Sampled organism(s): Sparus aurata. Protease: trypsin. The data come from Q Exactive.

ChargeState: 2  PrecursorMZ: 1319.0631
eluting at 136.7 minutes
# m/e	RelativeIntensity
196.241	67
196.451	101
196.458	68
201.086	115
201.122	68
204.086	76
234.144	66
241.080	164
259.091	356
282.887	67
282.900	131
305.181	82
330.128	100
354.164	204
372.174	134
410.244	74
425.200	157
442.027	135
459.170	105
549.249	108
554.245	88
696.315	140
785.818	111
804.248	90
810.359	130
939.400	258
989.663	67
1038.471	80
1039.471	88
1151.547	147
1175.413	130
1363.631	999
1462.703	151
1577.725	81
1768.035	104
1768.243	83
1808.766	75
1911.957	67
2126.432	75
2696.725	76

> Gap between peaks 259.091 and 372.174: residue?
The gap equals 113.083 and corresponds to leucine or isoleucine (L/I), which has a residue mass of 113.084.

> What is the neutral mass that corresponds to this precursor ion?
M = (m/z − 1.00728) × 2 = 2636.112 Da.

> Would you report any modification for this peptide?
No modifications to list.

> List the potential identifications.
EEIAEEEDDDVPDLVENFDEASK
Assignment confidence: very strong

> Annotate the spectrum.
234.14 [y2], 305.18 [y3], 549.25 [y5], 696.32 [y6], 810.36 [y7], 939.40 [y8], 1038.47 [y9], 1151.55 [y10], 1363.63 [y12], 1462.70 [y13], 1577.73 [y14], 259.09 [b2], 372.17 [b3], 1175.41 [b10], 241.08 [b2-H2O], 354.16 [b3-H2O], 425.20 [b4-H2O], 554.25 [b5-H2O], 201.09 [AE internal], 330.13 [AEE internal], 459.17 [AEEE internal], 1039.47 [y9 13C]

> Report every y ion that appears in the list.
y2, y3, y5, y6, y7, y8, y9, y10, y12, y13 and y14.

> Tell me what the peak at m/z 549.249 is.
m/z 549.249, ion y5, the last 5 residues (DEASK), charge 1+.